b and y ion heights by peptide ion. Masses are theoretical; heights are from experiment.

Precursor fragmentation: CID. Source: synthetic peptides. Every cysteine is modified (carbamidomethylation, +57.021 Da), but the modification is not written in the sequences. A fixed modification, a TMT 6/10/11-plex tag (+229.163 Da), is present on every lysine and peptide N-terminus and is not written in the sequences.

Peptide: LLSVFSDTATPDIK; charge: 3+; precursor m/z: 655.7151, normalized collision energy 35
343.2543 3 b1
351.2234 40 y4++
376.2757 39 y1
401.7472 18 y5++
437.2658 3 y6++
456.3383 2 b2
487.7896 2 y7++
489.3598 26 y2
543.3704 10 b3
545.3031 3 y8++
588.8191 8 y9++
604.3867 21 y3
642.4388 26 b4
701.4395 100 y4
789.5072 8 b5
802.4872 32 y5
811.9456 2 y13++
873.5243 5 y6
876.5392 3 b6
991.5662 11 b7
1092.6139 8 b8
1163.6510 5 b9
1264.6986 15 b10

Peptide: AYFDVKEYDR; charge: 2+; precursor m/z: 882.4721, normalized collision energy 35
301.2073 6 b1
453.2092 11 y3
464.2707 5 b2
470.2585 5 y5++
519.7927 19 y6++
582.2518 2 y4
591.8498 5 b6++
611.3391 5 b3
650.8404 4 y8++
656.3711 7 b7++
726.3660 89 b4
732.3721 9 y9++
737.9028 3 b8++
795.4162 62 b9++
825.4344 11 b5
939.5097 1 y5
1038.5781 100 y6
1153.6051 14 y7
1182.6923 5 b6
1300.6735 13 y8
1311.7349 14 b7
1463.7368 7 y9
1474.7982 3 b8
1589.8252 70 b9

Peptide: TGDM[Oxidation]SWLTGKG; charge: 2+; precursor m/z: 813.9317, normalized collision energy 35
331.2179 6 b1
388.2393 3 b2
433.2972 4 y2
489.2845 1 y7++
490.3187 21 y3
503.2663 100 b3
591.3663 23 y4
620.3157 1 y9++
648.8264 1 y10++
650.3017 4 b4
704.4504 22 y5
737.3337 8 b5
776.4157 34 b10++
890.5297 11 y6
923.4130 7 b6
977.5618 11 y7
1036.4971 8 b7
1124.5972 37 y8
1137.5448 6 b8
1194.5663 1 b9
1239.6241 1 y9
1296.6455 6 y10

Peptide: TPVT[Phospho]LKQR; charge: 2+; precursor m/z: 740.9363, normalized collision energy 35
303.1775 11 y2
331.2179 24 b1
387.2634 1 y4++
428.2707 7 b2
527.3391 36 b3
575.8310 17 y7++
589.8511 4 b6++
653.8804 17 b7++
660.4354 50 y3
708.3531 100 b4
773.5195 60 y4
821.4371 15 b5
954.5335 9 y5
1053.6019 14 y6
1150.6547 14 y7
1178.6951 4 b6
1306.7537 7 b7

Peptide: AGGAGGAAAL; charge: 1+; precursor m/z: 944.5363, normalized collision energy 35
301.2073 4 b1
345.2133 4 y4
358.2288 5 b2
415.2502 10 b3
459.2562 10 y6
486.2874 12 b4
530.2933 2 y7
543.3088 12 b5
587.3148 2 y8
600.3303 28 b6
644.3362 7 y9
671.3674 70 b7
742.4045 100 b8
813.4417 97 b9

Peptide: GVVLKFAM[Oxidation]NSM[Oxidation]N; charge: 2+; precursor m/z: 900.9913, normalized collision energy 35
287.1917 6 b1
367.1282 6 y3
386.2601 24 b2
481.1711 9 y4
485.3285 35 b3
551.8730 21 b6++
587.3916 18 b7++
598.4125 44 b4
628.2065 9 y5
658.8306 9 y9++
660.9093 44 b8++
699.2437 26 y6
708.3649 9 y10++
717.9308 85 b9++
757.8990 12 y11++
761.4468 100 b10++
834.9645 76 b11++
846.3121 35 y7
955.6705 68 b5
1102.7389 41 b6
1173.7760 38 b7
1203.5699 21 y8
1316.6541 9 y9
1320.8114 9 b8
1415.7224 9 y10
1434.8544 3 b9
1521.8864 3 b10

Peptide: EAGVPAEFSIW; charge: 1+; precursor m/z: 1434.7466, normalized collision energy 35
430.2499 10 b2
487.2714 25 b3
586.3398 75 b4
683.3926 3 b5
754.4297 10 b6
849.4141 22 y7
883.4723 42 b7
948.4825 2 y8
1005.5040 2 y9
1030.5406 49 b8
1117.5728 68 b9
1230.6567 100 b10